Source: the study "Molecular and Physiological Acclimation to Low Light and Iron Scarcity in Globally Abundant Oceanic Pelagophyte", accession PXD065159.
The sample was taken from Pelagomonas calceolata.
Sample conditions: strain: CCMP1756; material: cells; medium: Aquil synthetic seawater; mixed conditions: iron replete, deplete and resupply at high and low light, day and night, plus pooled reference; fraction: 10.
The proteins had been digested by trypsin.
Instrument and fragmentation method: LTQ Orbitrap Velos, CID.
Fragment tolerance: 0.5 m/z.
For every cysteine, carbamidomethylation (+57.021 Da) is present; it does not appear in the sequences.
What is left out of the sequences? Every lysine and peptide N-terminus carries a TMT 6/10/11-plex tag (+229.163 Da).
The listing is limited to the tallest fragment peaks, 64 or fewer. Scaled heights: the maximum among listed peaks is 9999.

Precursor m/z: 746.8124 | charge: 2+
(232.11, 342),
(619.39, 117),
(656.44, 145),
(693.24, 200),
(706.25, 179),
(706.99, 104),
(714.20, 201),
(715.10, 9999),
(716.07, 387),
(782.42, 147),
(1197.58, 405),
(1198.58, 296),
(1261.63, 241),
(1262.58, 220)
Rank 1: CTQYM[Oxidation]CGDGR
Match confidence: 90%
Could also be: n/a
Modifications: oxidation on M5; Chemical formula: C55[13C]4H94N17[15N]O21S3; Error: -0.3 ppm; Matched intensity: 10%; Backbone bonds with an ion: 3 of 9; Species: Pelagomonas calceolata; Neutral mass: 1491.610 Da; Residues whose order the peaks leave open: C1-Q3, M5-D8, G9-R10
Peaks accounted for:
* 232.11 = y(2)
* 619.39 = b(3)
* 782.42 = b(4)
* 1261.63 = b(8)
* 693.24 = y(6)-H2O
* 1262.58 = b(8) isotope